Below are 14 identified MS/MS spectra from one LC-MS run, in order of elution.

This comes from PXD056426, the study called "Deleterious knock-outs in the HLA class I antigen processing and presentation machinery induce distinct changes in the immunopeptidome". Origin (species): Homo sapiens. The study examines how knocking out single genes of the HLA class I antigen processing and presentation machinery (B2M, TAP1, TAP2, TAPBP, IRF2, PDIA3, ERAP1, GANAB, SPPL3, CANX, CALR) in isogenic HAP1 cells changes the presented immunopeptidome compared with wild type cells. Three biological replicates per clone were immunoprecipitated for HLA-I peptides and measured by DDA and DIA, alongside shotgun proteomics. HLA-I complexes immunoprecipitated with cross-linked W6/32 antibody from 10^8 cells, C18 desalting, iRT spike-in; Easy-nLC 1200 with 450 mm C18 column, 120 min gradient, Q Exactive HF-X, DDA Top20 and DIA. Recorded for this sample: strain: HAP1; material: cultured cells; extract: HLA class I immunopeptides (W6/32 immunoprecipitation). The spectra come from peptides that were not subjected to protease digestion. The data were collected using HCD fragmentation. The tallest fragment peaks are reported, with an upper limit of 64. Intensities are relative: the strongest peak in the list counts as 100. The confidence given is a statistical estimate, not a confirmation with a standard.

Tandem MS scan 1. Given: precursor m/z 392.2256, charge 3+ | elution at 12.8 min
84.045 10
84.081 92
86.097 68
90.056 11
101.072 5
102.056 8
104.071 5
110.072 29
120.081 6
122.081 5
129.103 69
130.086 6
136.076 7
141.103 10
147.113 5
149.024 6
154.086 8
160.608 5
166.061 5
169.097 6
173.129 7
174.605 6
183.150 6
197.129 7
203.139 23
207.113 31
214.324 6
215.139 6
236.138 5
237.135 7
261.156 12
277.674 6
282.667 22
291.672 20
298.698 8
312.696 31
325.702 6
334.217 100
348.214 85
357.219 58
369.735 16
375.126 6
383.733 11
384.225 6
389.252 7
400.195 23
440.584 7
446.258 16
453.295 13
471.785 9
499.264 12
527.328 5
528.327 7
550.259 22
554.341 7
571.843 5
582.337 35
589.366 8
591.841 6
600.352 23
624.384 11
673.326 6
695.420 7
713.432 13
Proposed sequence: NREVSSLKNK
Reliability: highly likely
Alternatives: none
Interpreted peaks: E-18 immonium at 84.045 | K-17 immonium at 84.081 | L/I immonium at 86.097 | E immonium at 102.056 | y1-18 at 129.103 | y1-17 at 130.086 | y1 at 147.113 | y2 at 261.156 | y3 at 389.252 | b3 at 400.195 | b4 at 499.264 | y5 at 589.366 | b6 at 673.326

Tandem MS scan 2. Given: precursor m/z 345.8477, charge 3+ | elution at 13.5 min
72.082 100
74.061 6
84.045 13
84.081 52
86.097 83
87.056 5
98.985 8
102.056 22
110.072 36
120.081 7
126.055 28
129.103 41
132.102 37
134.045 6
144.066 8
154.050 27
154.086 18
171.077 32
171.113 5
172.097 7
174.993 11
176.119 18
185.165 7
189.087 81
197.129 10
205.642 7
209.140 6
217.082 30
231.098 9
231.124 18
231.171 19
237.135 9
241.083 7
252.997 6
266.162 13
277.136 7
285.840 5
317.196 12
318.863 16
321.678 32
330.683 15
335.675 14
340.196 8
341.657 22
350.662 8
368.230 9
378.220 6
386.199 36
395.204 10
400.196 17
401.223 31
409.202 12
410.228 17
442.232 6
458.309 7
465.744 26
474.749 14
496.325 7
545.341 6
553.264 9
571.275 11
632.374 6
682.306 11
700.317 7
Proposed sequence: SEEGHKHVL
Reliability: almost certain
Alternatives: none
Interpreted peaks: V immonium at 72.082 | E-18 immonium at 84.045 | K-17 immonium at 84.081 | L/I immonium at 86.097 | E immonium at 102.056 | H immonium at 110.072 | y1 at 132.102 | a2 at 189.087 | int(HV-28) at 209.140 | b2 at 217.082 | y2 at 231.171 | int(HV) at 237.135 | int(HK) at 266.162 | y5^2 at 317.196 | y3 at 368.230 | y7-18^2 at 401.223 | y7^2 at 410.228 | y8-18^2 at 465.744 | y8^2 at 474.749 | y4 at 496.325

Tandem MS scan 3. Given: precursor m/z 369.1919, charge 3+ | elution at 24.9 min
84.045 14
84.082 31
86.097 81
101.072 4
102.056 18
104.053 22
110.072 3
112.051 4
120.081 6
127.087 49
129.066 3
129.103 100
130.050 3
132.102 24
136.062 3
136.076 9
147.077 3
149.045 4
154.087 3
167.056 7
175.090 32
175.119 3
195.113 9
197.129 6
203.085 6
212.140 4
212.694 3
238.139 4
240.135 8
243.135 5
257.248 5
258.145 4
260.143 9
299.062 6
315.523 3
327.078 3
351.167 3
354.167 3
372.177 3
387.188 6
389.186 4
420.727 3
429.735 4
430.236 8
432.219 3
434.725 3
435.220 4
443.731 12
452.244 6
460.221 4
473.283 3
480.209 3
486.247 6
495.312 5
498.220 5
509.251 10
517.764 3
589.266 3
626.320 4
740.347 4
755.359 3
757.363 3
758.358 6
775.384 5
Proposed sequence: AMKEEKEQL
Reliability: almost certain
Alternatives: none
Interpreted peaks: E-18 immonium at 84.045 | K-17 immonium at 84.082 | L/I immonium at 86.097 | Q immonium at 101.072 | E immonium at 102.056 | M immonium at 104.053 | y1 at 132.102 | a2 at 175.090 | b2 at 203.085 | y2-17 at 243.135 | y3-17 at 372.177 | int(KEE) at 387.188 | int(MKE) at 389.186 | y7-17^2 at 443.731 | y7^2 at 452.244 | b4 at 460.221 | y8-17^2 at 509.251 | y8^2 at 517.764 | b5 at 589.266 | y6-17 at 758.358 | y6 at 775.384

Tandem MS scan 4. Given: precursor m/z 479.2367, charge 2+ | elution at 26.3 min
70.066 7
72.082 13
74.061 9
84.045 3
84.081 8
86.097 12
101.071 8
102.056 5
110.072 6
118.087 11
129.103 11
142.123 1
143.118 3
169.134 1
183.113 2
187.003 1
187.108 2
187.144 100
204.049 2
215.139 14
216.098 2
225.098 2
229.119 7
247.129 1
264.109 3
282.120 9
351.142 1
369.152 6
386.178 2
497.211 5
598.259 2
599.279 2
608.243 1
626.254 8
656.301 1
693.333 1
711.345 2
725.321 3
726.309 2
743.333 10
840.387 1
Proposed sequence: TLSGHSQEV
Reliability: almost certain
Alternatives: none
Interpreted peaks: V immonium at 72.082 | a1 at 74.061 | E-18 immonium at 84.045 | L/I immonium at 86.097 | Q immonium at 101.071 | E immonium at 102.056 | H immonium at 110.072 | y1 at 118.087 | a2 at 187.144 | b2 at 215.139 | int(SQ) at 216.098 | int(HS) at 225.098 | y2-18 at 229.119 | y2 at 247.129 | int(SGH-18) at 264.109 | int(SGH) at 282.120 | int(SGHS) at 369.152 | y5 at 599.279 | y6 at 656.301 | b7-18 at 693.333 | b7 at 711.345 | y7-18 at 725.321 | y7-17 at 726.309 | y7 at 743.333 | b8 at 840.387

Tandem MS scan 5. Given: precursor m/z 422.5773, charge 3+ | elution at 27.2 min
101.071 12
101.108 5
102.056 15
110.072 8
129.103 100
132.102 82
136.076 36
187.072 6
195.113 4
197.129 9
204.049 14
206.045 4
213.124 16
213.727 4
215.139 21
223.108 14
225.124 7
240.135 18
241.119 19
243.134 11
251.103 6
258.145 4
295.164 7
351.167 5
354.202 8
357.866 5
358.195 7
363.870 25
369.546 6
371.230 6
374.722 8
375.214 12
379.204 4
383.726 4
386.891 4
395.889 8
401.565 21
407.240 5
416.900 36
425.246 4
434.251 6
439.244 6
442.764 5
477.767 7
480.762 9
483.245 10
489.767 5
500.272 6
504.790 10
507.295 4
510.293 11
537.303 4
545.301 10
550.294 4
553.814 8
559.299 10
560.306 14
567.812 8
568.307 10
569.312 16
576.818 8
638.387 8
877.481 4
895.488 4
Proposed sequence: KELEQKKSYL
Reliability: almost certain
Alternatives: none
Interpreted peaks: Q immonium at 101.071 | a1 at 101.108 | E immonium at 102.056 | y1 at 132.102 | Y immonium at 136.076 | int(EL-28) at 215.139 | int(SY-28) at 223.108 | int(EL-18) at 225.124 | b2-18 at 240.135 | b2-17 at 241.119 | int(EL) at 243.134 | int(SY) at 251.103 | b2 at 258.145 | y2 at 295.164 | b3-17 at 354.202 | b3 at 371.230 | y6-18^2 at 374.722 | y6-17^2 at 375.214 | y6^2 at 383.726 | precursor-17^3 at 416.900 | b7-17^2 at 434.251 | y7-18^2 at 439.244 | b7^2 at 442.764 | b8-17^2 at 477.767 | b4-17 at 483.245 | b4 at 500.272 | y8^2 at 504.790 | int(KKSY) at 507.295 | y4 at 510.293 | b9-17^2 at 559.299 | y9-18^2 at 560.306 | b9^2 at 567.812 | y9^2 at 569.312 | y5 at 638.387 | y7-18 at 877.481 | y7 at 895.488

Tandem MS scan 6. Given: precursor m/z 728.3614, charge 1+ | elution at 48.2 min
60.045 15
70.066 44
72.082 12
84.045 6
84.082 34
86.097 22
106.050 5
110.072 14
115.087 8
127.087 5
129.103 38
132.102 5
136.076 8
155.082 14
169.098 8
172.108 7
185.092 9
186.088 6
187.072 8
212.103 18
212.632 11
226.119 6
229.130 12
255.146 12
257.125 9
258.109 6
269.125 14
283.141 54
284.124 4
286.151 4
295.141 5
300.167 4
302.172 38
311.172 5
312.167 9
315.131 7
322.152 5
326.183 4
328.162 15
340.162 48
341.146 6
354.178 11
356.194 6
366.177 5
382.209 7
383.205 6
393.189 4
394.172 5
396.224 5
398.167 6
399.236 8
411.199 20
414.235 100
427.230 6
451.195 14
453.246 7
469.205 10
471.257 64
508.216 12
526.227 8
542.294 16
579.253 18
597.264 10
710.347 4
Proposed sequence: GEAGPGGAL
Reliability: almost certain
Alternatives: none
Interpreted peaks: P immonium at 70.066 | E-18 immonium at 84.045 | L/I immonium at 86.097 | y1 at 132.102 | int(GGA) at 186.088 | b2 at 187.072 | int(GPG) at 212.103 | int(AGP) at 226.119 | b3 at 258.109 | int(GPGG) at 269.125 | int(AGPG) at 283.141 | b4 at 315.131 | b5-18 at 394.172 | y5 at 414.235 | b6-18 at 451.195 | b6 at 469.205 | y6 at 471.257 | b7-18 at 508.216 | b7 at 526.227 | y7 at 542.294 | b8-18 at 579.253 | b8 at 597.264 | precursor-18 at 710.347

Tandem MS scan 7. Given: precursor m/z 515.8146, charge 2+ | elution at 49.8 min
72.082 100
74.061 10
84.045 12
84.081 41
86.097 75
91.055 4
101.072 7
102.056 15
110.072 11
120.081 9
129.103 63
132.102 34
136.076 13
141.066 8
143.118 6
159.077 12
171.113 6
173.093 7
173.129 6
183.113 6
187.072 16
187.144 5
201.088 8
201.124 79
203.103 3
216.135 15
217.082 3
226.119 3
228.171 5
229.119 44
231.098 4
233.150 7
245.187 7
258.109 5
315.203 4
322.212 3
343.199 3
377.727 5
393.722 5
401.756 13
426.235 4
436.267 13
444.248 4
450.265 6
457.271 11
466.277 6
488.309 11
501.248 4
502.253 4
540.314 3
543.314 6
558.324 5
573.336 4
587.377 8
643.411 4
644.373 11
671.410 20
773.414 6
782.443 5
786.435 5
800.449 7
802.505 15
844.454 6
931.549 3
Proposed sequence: VESKVKDIL
Reliability: almost certain
Alternatives: none
Interpreted peaks: V immonium at 72.082 | E-18 immonium at 84.045 | K-17 immonium at 84.081 | L/I immonium at 86.097 | E immonium at 102.056 | y1 at 132.102 | a2 at 201.124 | int(SK) at 216.135 | int(ES) at 217.082 | int(KV) at 228.171 | b2 at 229.119 | y2 at 245.187 | int(SKV) at 315.203 | int(VKD) at 343.199 | b7^2 at 393.722 | y7^2 at 401.756 | b4-18 at 426.235 | b4 at 444.248 | b8^2 at 450.265 | y8-18^2 at 457.271 | y8^2 at 466.277 | y4 at 488.309 | b5 at 543.314 | y5 at 587.377 | a6 at 643.411 | b6 at 671.410 | b7 at 786.435 | y7 at 802.505 | y8 at 931.549

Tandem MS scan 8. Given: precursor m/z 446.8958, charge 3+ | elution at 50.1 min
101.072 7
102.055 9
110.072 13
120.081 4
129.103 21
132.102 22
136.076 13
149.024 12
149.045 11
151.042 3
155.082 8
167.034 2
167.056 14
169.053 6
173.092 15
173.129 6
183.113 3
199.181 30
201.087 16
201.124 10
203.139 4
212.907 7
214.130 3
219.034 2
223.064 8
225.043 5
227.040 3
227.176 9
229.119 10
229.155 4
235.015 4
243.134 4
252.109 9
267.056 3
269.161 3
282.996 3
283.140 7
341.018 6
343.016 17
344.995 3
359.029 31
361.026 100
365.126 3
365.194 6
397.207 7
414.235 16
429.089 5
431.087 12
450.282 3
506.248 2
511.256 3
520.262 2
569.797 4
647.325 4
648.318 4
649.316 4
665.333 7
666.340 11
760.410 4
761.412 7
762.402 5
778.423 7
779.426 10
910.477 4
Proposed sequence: AEVENEELRHL
Reliability: highly likely
Alternatives: none
Interpreted peaks: E immonium at 102.055 | H immonium at 110.072 | y1 at 132.102 | a2 at 173.092 | b2 at 201.087 | y2 at 269.161 | y8-18^2 at 511.256 | y8^2 at 520.262 | y9^2 at 569.797 | y6-18 at 778.423 | y7 at 910.477

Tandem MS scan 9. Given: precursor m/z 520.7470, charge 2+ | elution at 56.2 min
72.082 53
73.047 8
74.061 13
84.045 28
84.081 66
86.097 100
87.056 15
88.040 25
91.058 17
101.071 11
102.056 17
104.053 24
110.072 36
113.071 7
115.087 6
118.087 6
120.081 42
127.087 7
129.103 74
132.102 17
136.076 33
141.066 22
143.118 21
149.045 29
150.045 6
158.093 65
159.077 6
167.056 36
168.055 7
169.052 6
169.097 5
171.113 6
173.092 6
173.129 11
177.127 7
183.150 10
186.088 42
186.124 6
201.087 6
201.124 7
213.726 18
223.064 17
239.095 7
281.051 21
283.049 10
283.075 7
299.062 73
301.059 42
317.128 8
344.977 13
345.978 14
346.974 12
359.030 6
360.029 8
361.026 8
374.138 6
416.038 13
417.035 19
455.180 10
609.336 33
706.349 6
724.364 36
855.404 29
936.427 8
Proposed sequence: NAMDGYRTL
Reliability: almost certain
Alternatives: none
Interpreted peaks: T immonium at 74.061 | L/I immonium at 86.097 | a1 at 87.056 | D immonium at 88.040 | M immonium at 104.053 | y1 at 132.102 | Y immonium at 136.076 | a2 at 158.093 | b2 at 186.088 | b3 at 317.128 | y5 at 609.336 | y6-18 at 706.349 | y6 at 724.364 | y7 at 855.404

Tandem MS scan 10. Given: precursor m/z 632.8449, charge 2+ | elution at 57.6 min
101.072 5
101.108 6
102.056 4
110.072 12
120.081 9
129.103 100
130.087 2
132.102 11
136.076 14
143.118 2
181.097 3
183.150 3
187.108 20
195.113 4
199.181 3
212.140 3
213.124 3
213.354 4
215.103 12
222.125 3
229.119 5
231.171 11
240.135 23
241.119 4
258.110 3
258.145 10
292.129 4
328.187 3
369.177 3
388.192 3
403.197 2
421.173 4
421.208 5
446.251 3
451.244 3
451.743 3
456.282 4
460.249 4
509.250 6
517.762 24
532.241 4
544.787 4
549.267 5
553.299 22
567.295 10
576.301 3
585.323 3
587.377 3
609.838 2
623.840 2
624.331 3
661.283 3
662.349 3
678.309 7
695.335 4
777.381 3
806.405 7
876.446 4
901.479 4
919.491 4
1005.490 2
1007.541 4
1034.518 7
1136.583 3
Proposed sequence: KEYQEKIDVL
Reliability: almost certain
Alternatives: none
Interpreted peaks: Q immonium at 101.072 | a1 at 101.108 | E immonium at 102.056 | y1 at 132.102 | Y immonium at 136.076 | int(DV-28) at 187.108 | int(DV) at 215.103 | int(ID) at 229.119 | y2 at 231.171 | b2-18 at 240.135 | b2-17 at 241.119 | int(QE) at 258.110 | b2 at 258.145 | int(YQ) at 292.129 | y3-18 at 328.187 | b3-18 at 403.197 | int(EYQ) at 421.173 | b3 at 421.208 | b7-18^2 at 451.244 | b7-18^2 13C at 451.743 | int(KIDV) at 456.282 | b7^2 at 460.249 | b8-17^2 at 509.250 | b8^2 at 517.762 | b4-17 at 532.241 | b4 at 549.267 | b9^2 at 567.295 | y5 at 587.377 | precursor-18^2 at 623.840 | precursor-17^2 at 624.331 | b5-17 at 661.283 | b5 at 678.309 | b6 at 806.405 | b7-18 at 901.479 | b7 at 919.491 | y8 at 1007.541 | b8 at 1034.518 | y9 at 1136.583

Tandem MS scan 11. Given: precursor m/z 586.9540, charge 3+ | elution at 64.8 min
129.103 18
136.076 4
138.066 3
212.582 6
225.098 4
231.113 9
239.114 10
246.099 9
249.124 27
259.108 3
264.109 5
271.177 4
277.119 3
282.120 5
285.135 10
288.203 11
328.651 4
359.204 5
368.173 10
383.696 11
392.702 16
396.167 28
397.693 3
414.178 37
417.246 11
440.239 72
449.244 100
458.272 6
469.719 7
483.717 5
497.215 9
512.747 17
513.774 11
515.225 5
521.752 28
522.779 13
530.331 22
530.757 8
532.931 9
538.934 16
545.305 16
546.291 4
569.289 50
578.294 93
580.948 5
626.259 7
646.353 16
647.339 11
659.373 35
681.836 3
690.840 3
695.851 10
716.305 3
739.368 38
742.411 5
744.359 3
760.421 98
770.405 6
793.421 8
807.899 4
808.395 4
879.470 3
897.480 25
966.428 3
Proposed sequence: GSHSMRYFFTSVSRP
Reliability: highly likely
Alternatives: none
Interpreted peaks: Y immonium at 136.076 | b3-18 at 264.109 | b3 at 282.120 | b6^2 at 328.651 | y3 at 359.204 | y4 at 458.272 | b8^2 at 483.717 | y13^3 at 538.934 | y5 at 545.305 | precursor-18^3 at 580.948 | y6 at 646.353 | y11^2 at 695.851 | y12^2 at 739.368 | y7 at 793.421 | y13^2 at 807.899 | y13^2 13C at 808.395 | b8 at 966.428

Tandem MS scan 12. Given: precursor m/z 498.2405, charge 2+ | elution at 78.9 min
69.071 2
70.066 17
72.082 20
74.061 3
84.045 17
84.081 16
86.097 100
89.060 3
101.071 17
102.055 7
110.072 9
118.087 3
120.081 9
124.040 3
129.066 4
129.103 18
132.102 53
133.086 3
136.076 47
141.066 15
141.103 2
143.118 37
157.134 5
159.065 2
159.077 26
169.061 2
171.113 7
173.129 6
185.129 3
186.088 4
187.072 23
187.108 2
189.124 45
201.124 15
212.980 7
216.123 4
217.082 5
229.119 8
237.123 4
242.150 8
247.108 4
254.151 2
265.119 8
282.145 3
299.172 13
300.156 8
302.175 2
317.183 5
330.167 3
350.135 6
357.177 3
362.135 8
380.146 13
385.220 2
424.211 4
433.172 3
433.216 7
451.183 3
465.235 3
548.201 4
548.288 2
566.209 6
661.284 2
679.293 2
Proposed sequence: GEYTDIQGL
Reliability: almost certain
Alternatives: none
Interpreted peaks: T immonium at 74.061 | E-18 immonium at 84.045 | L/I immonium at 86.097 | Q immonium at 101.071 | E immonium at 102.055 | y1 at 132.102 | Y immonium at 136.076 | a2 at 159.077 | b2-18 at 169.061 | y2-18 at 171.113 | int(QG) at 186.088 | b2 at 187.072 | y2 at 189.124 | int(DI-28) at 201.124 | int(TD) at 217.082 | int(DI) at 229.119 | int(YT-28) at 237.123 | int(IQ) at 242.150 | int(YT-18) at 247.108 | int(YT) at 265.119 | y3-18 at 299.172 | y3-17 at 300.156 | y3 at 317.183 | int(TDI) at 330.167 | b3 at 350.135 | int(DIQ) at 357.177 | int(YTD-18) at 362.135 | int(YTD) at 380.146 | b4-18 at 433.172 | b4 at 451.183 | b5-18 at 548.201 | b5 at 566.209 | b6-18 at 661.284 | b6 at 679.293

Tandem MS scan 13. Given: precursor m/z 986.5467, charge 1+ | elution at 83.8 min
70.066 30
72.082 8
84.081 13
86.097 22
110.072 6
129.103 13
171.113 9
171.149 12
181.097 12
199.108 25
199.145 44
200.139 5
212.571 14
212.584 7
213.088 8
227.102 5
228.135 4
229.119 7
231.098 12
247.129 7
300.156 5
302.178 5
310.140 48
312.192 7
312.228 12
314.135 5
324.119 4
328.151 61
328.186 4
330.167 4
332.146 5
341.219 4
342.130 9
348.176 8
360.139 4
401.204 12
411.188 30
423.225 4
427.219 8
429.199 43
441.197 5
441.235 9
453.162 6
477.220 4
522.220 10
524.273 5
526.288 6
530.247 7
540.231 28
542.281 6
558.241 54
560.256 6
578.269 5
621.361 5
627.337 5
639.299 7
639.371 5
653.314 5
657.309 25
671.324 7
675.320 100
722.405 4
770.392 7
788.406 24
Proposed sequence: VVLPTETEV
Reliability: almost certain
Alternatives: none
Interpreted peaks: P immonium at 70.066 | V immonium at 72.082 | L/I immonium at 86.097 | a2 at 171.149 | b2 at 199.145 | y2-18 at 229.119 | y2 at 247.129 | int(PTE-18) at 310.140 | int(LPT) at 312.192 | b3 at 312.228 | int(TET-18) at 314.135 | int(PTE) at 328.151 | y3-18 at 330.167 | int(TET) at 332.146 | int(ETE-18) at 342.130 | y3 at 348.176 | int(ETE) at 360.139 | int(PTET) at 429.199 | int(LPTE) at 441.235 | y4 at 477.220 | int(PTETE) at 558.241 | y5-18 at 560.256 | y5 at 578.269 | b6-18 at 621.361 | b6 at 639.371 | y6-18 at 657.309 | y6 at 675.320 | b7-18 at 722.405 | y7-18 at 770.392 | y7 at 788.406

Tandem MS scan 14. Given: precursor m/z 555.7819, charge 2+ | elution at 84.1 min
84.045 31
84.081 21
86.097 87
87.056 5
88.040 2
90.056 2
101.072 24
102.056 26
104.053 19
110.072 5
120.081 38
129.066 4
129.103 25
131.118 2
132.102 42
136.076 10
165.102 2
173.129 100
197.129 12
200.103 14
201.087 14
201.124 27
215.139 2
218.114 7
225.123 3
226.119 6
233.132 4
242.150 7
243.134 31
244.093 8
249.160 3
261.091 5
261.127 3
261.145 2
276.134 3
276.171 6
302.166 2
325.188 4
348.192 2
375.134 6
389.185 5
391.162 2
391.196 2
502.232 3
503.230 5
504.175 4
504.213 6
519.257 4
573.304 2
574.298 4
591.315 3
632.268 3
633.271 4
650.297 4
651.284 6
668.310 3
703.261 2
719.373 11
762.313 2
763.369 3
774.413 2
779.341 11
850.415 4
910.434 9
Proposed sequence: SLFKDQMEL
Reliability: almost certain
Alternatives: none
Interpreted peaks: E-18 immonium at 84.045 | K-17 immonium at 84.081 | L/I immonium at 86.097 | D immonium at 88.040 | Q immonium at 101.072 | E immonium at 102.056 | M immonium at 104.053 | F immonium at 120.081 | y1 at 132.102 | a2 at 173.129 | b2 at 201.124 | y2-18 at 243.134 | int(DQ) at 244.093 | int(ME) at 261.091 | y2 at 261.145 | int(FK) at 276.171 | b3 at 348.192 | int(DQM) at 375.134 | int(FKD) at 391.196 | y4-18 at 502.232 | int(KDQM) at 503.230 | int(DQME) at 504.175 | int(FKDQ) at 519.257 | b5-18 at 573.304 | b5 at 591.315 | b6 at 719.373 | y6 at 763.369 | b7 at 850.415 | y7 at 910.434